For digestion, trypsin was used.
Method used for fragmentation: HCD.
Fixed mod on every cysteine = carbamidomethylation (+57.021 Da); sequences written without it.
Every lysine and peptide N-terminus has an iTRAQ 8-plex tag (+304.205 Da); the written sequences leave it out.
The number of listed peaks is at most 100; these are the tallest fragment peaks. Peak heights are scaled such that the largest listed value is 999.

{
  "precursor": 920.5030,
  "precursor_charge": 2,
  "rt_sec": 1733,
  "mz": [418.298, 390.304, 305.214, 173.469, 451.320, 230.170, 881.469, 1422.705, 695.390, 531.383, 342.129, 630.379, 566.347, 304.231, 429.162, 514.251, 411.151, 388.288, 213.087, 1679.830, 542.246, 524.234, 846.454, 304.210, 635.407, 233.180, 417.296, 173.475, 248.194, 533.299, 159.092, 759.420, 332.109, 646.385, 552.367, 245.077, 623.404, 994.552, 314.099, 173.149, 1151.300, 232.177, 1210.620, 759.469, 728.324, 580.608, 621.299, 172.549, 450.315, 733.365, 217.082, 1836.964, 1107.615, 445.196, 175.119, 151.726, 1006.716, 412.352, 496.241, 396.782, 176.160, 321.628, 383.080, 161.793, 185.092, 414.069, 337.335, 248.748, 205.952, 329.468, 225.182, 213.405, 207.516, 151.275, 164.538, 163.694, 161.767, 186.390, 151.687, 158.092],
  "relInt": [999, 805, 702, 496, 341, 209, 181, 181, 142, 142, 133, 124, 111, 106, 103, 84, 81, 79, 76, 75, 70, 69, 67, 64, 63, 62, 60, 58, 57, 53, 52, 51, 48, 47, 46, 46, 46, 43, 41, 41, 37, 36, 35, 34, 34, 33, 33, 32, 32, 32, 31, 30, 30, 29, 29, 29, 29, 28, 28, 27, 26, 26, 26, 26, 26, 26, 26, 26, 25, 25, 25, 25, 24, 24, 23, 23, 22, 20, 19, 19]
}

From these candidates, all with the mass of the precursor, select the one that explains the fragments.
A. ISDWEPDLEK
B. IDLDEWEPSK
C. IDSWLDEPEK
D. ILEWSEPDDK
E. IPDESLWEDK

The answer is IPDESLWEDK, option E. Matched b and y fragment ions: 3 for A, 5 for B, 3 for C, 5 for D and 11 for E.

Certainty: 99%
Peaks accounted for: {"b1": 418.30, "a1": 390.30, "whole tag": 305.21, "y1": 451.32, "y4": 881.47, "y9": 1422.71, "y3": 695.39, "internal PDE": 342.13, "b3": 630.38, "y2": 566.35, "internal PDES": 429.16, "internal PD": 213.09, "internal PDESL": 542.25, "b5": 846.45, "immonium W": 159.09, "b4": 759.42, "internal DES": 332.11, "internal DE": 245.08, "y5": 994.55, "internal DES-18": 314.10, "y7": 1210.62, "internal PDESLW": 728.32, "internal ES": 217.08, "internal DESL": 445.20, "internal PD-28": 185.09}